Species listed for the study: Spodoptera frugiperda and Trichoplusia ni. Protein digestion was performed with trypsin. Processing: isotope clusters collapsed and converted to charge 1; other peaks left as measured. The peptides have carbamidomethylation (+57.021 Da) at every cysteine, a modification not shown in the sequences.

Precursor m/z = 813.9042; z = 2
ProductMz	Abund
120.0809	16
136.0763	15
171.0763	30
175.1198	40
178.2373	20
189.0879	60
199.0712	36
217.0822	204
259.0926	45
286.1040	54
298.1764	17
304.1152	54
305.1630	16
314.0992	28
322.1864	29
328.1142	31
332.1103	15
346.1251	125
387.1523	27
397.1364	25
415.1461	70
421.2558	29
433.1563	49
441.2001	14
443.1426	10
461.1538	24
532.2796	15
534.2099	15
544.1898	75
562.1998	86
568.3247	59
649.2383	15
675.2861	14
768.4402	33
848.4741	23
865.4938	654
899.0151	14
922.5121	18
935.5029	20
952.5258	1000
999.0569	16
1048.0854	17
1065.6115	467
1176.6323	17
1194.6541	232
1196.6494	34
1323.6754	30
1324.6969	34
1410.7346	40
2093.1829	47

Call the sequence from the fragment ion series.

The neutral mass calculated from the precursor m/z 813.9042 and charge 2+ is 1625.794 Da.

y ions, from the C-terminus, starting at water plus a proton (19.018):
y1 175.1198: +156.1020 = R
y2 322.1864: +147.0666 = F
y3 421.2558: +99.0694 = V
y4 568.3247: +147.0689 = F
y6 768.4402: +200.1155 = a gap (could be L/I + S, or T + V, in either order)
y7 865.4938: +97.0536 = P
y8 952.5258: +87.0320 = S
y9 1065.6115: +113.0857 = L/I
y10 1194.6541: +129.0426 = E
y12 1410.7346: +216.0805 = a gap (could be D + T, or E + S, in either order)
Difference between MH+ and the last y ion: 216.07 = a gap (could be D + T, or E + S, in either order)

With a proton (1.007) as the starting point, the b ladder from the N-terminus reads:
b2 217.0822: +216.0749 = a gap (could be D + T, or E + S, in either order)
b3 304.1152: +87.0330 = S
b4 433.1563: +129.0411 = E
b5 562.1998: +129.0435 = E
b6 675.2861: +113.0863 = L/I

Together the steps give [gap 216.0749]SEELSP[gap 200.1155]FVFR, with each open stretch written as its mass. Read L as L or I.

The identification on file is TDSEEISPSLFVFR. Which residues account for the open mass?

216.0749 = TD (calculated 216.075)
200.1155 = SL (calculated 200.116)
Peptide mass: 1625.794 Da (calculated).

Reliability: high, 99%
Explained peaks: {"120.0809": "Imm-F", "175.1198": "y1", "189.0879": "a2", "199.0712": "b2-H2O", "217.0822": "b2", "259.0926": "internal-EE", "286.1040": "b3-H2O", "298.1764": "internal-ISP", "304.1152": "b3", "305.1630": "y2-NH3", "314.0992": "internal-DSE-H2O", "322.1864": "y2", "328.1142": "internal-SEE-H2O", "332.1103": "internal-DSE", "346.1251": "internal-SEE", "415.1461": "b4-H2O", "421.2558": "y3", "433.1563": "b4", "461.1538": "internal-DSEE", "544.1898": "b5-H2O", "562.1998": "b5", "568.3247": "y4", "675.2861": "b6", "768.4402": "y6", "848.4741": "y7-NH3", "865.4938": "y7", "935.5029": "y8-NH3", "952.5258": "y8", "1065.6115": "y9", "1176.6323": "y10-H2O", "1194.6541": "y10", "1410.7346": "y12"}